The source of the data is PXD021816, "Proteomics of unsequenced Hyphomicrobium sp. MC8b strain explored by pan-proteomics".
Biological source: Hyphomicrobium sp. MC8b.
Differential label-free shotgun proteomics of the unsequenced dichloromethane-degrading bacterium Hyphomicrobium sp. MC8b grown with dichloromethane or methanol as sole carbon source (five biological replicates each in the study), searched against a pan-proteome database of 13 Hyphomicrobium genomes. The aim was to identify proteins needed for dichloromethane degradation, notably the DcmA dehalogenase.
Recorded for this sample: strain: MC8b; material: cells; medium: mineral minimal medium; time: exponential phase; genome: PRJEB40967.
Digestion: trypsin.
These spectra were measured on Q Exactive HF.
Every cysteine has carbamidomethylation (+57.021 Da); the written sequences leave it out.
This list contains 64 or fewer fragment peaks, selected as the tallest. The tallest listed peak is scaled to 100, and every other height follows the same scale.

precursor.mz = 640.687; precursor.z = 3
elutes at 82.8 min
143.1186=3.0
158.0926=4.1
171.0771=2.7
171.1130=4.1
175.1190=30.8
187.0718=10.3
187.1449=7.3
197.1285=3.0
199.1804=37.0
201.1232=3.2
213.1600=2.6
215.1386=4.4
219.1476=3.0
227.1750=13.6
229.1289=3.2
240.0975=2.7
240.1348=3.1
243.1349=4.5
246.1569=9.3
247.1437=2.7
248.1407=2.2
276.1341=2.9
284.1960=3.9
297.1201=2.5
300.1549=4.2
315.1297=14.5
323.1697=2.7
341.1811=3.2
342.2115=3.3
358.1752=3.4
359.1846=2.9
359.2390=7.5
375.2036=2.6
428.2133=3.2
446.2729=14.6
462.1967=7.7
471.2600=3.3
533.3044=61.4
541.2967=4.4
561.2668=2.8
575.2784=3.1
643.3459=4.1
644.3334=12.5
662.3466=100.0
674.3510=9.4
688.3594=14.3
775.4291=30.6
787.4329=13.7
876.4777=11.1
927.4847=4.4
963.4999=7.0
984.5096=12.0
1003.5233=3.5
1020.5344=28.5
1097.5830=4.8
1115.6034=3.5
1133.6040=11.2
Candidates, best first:
1. LLGEQFVLGSTIESALSR	confident
Formula: C85H142N22O28
Calculated mass: 1919.0364 Da
Explained intensity: 84%
Bonds covered: 13 of 17
Neutral mass: 1919.039 Da
Residues the ladder does not order: E4-Q5, A15-S17
Identified fragments:
| m/z | ion |
|---|---|
| 143.1186 | internal LG-28 |
| 158.0926 | y1-17 |
| 171.1130 | internal LG |
| 175.1190 | y1 |
| 187.0718 | internal GE |
| 187.1449 | internal TI-28 |
| 197.1285 | internal TI-18 |
| 199.1804 | a2 |
| 201.1232 | internal LS |
| 213.1600 | internal VL |
| 215.1386 | internal TI |
| 219.1476 | internal FV-28 |
| 227.1750 | b2 |
| 243.1349 | internal IE |
| 247.1437 | internal FV |
| 248.1407 | internal QF-28 |
| 276.1341 | internal QF |
| 284.1960 | b3 |
| 297.1201 | internal GEQ-18 |
| 300.1549 | internal LGE |
| 315.1297 | internal GEQ |
| 375.2036 | internal QFV |
| 428.2133 | internal LGEQ |
| 446.2729 | y4 |
| 462.1967 | internal GEQF |
| 533.3044 | y5 |
| 541.2967 | b5 |
| 644.3334 | y6-18 |
| 662.3466 | y6 |
| 688.3594 | b6 |
| 775.4291 | y7 |
| 787.4329 | b7 |
| 876.4777 | y8 |
| 963.4999 | y9 |
| 1020.5344 | y10 |
| 1115.6034 | y11-18 |
| 1133.6040 | y11 |